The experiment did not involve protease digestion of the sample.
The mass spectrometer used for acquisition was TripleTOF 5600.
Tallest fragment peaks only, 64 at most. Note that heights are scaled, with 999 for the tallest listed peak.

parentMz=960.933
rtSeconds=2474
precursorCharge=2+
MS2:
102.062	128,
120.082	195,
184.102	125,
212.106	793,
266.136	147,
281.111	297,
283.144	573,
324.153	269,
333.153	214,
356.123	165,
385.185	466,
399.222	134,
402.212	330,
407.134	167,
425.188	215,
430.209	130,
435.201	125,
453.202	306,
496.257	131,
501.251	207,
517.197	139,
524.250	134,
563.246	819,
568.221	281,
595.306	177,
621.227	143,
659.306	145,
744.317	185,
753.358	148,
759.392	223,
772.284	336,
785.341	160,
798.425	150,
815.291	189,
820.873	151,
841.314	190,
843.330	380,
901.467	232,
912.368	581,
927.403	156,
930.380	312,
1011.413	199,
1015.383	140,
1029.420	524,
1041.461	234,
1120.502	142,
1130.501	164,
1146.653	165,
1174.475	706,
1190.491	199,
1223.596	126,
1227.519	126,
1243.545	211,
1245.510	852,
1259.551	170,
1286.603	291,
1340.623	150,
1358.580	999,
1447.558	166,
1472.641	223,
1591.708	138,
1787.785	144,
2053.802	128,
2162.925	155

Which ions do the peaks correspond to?
  281.111 y2
  563.246 y5
  524.250 b5
  843.330 b8
  930.380 b9
  1029.420 b10
  1130.501 b11
  1245.510 b12
  1358.580 b13
  1787.785 b17
  659.306 y6-NH3
  621.227 b6-H2O
  912.368 b9-H2O
  1011.413 b10-H2O
  1227.519 b12-H2O
  1340.623 b13-H2O
  283.144 int. PNA
  324.153 int. PPE
  333.153 int. NAF
  430.209 int. PNAF
  453.202 int. PPEE
  568.221 int. PPEED
  120.082 Imm-F

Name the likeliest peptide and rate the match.
- APPEEDCTSVTDLPNAFD (0.99)

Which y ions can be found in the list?
y2 and y5.